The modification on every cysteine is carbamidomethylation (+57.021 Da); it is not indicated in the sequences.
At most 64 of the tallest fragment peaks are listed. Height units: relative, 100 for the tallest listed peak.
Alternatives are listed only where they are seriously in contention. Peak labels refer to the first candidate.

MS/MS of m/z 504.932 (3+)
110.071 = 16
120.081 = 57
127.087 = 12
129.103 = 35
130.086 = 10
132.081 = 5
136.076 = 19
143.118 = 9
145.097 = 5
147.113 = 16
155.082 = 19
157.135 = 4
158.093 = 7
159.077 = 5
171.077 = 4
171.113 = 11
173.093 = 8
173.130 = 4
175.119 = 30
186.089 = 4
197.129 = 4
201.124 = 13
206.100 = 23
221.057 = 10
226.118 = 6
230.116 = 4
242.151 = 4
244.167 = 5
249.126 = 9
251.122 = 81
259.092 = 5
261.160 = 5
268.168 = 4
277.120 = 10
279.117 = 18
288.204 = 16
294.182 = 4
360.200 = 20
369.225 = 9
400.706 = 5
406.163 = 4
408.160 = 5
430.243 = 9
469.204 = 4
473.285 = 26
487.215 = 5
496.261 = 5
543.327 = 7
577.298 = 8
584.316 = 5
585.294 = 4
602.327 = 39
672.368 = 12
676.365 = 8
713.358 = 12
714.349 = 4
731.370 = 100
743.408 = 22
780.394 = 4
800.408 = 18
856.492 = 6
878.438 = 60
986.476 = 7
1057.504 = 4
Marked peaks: y1 +R (175.119) | y2 +I (288.204) | y6 (800.408) | y6(2+) (400.706) | y8 +GE (986.476) | y9 +A (1057.504) | b2 +IG (171.113) | y1-17 (158.093) | a2 (143.118) | immonium H (110.071) | immonium Y (136.076)
Candidate sequences:
1. IGLATAGEPYHDIR (prob. 90%)
PTMs: none
Chemical formula: C67H105N19O21
Theoretical neutral mass: 1511.7732 Da
Intensity explained: 15%
Backbone bonds with an ion: 6 of 13
Taxon: Homo sapiens
Measured neutral mass: 1511.774 Da
Residues the ladder does not order: I1-G2, L3-T5, G7-E8, P9-D12

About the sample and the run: The sample derives from Homo sapiens. Sample conditions: material: integrin adhesion complexes from keratinocytes; time: 72 h culture; extract: DTBP-crosslinked integrin adhesion complex isolation, in-gel trypsin digestion. The digesting enzyme was trypsin. Spectra from Q Exactive HF.